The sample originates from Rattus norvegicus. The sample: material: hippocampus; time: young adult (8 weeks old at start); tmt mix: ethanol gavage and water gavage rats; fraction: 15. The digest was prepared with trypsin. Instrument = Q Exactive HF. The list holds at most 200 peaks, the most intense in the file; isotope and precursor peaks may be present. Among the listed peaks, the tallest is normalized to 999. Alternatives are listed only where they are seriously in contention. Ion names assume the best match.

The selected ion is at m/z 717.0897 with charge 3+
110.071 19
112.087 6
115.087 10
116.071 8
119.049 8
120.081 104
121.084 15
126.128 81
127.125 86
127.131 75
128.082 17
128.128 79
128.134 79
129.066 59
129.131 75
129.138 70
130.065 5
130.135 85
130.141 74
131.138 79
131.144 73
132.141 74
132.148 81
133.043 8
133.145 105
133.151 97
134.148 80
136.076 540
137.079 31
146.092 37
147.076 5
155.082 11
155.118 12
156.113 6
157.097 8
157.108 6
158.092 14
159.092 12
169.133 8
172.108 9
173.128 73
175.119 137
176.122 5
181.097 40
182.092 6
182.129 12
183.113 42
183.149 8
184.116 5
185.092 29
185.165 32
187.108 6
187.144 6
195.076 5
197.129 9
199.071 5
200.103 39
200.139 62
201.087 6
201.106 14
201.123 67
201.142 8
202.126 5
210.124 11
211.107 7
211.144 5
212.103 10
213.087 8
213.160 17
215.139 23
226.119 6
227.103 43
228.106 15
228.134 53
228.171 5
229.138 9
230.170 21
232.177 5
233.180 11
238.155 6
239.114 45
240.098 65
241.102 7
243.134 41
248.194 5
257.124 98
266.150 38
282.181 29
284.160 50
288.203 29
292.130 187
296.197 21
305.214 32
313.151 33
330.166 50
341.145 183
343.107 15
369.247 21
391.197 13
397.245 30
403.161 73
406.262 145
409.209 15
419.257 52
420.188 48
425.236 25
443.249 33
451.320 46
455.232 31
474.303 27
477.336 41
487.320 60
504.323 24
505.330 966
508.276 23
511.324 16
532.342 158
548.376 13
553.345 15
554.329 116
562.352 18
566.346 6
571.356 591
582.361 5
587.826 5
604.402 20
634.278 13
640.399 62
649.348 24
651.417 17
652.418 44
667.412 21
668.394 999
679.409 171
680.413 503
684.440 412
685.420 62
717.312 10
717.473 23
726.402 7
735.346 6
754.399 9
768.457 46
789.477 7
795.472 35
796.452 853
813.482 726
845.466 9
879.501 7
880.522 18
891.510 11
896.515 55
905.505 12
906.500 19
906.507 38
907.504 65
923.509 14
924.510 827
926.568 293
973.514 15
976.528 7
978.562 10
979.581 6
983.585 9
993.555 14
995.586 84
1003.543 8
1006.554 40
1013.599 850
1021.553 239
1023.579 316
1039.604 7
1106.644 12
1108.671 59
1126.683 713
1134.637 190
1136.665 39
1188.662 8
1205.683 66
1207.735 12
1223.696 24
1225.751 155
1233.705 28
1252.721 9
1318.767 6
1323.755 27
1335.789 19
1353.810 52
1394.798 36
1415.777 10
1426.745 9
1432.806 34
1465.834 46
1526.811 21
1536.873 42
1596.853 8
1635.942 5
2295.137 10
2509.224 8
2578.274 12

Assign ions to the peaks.
- 175.119: y1
- 288.203: y2
- 474.303: y4
- 571.356: y5
- 684.440: y6
- 813.482: y7
- 926.568: y8
- 1013.599: y9
- 1126.683: y10
- 1225.751: y11
- 1353.810: y12
- 406.262: b1
- 505.330: b2
- 668.394: b3
- 796.452: b4
- 924.510: b5
- 1023.579: b6
- 1136.665: b7
- 1223.696: b8
- 1465.834: b10
- 157.108: y1-H2O
- 158.092: y1-NH3
- 553.345: y5-H2O
- 554.329: y5-NH3
- 667.412: y6-NH3
- 795.472: y7-H2O
- 995.586: y9-H2O
- 1108.671: y10-H2O
- 1207.735: y11-H2O
- 1335.789: y12-H2O
- 487.320: b2-H2O
- 906.500: b5-H2O
- 1006.554: b6-NH3
- 1205.683: b8-H2O
- 1318.767: b9-H2O
- 477.336: a2
- 640.399: a3
- 768.457: a4
- 896.515: a5
- 157.097: internal-PS-CO
- 173.128: internal-LS-CO
- 183.113: internal-LS-H2O
- 183.149: internal-LP-CO
- 185.092: internal-PS
- 185.165: internal-VL-CO
- 187.108: internal-SV
- 200.139: internal-QV-CO
- 201.123: internal-LS
- 211.144: internal-LP
- 213.160: internal-VL
- 215.139: internal-LE-CO
- 228.134: internal-QV
- 243.134: internal-LE
- 257.124: internal-QQ
- 266.150: internal-PSV-H2O
- 284.160: internal-PSV
- 292.130: internal-YQ
- 330.166: internal-SLE
- 391.197: internal-VYQ
- 397.245: internal-LPSV
- 420.188: internal-YQQ
- 443.249: internal-LSLE
- 112.087: imm(R-NH3)
- 136.076: imm(Y)
- 305.214: tag ion
- 126.128: tag reporter
- 127.125: tag reporter
- 127.131: tag reporter
- 128.128: tag reporter
- 128.134: tag reporter
- 129.131: tag reporter
- 129.138: tag reporter
- 130.135: tag reporter
- 130.141: tag reporter
- 131.138: tag reporter
- 131.144: tag reporter
- 132.141: tag reporter
- 132.148: tag reporter
- 133.145: tag reporter
- 133.151: tag reporter
- 134.148: tag reporter
- 137.079: imm(Y) isotope
- 176.122: y1 isotope
- 184.116: internal-LS-H2O isotope
- 202.126: internal-LS isotope
- 229.138: internal-QV isotope

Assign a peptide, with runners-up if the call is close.
(tmtpro)-TVYQQVLSLELPSVLR
Estimated confidence: 0.99

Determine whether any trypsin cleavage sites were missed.
Zero missed sites.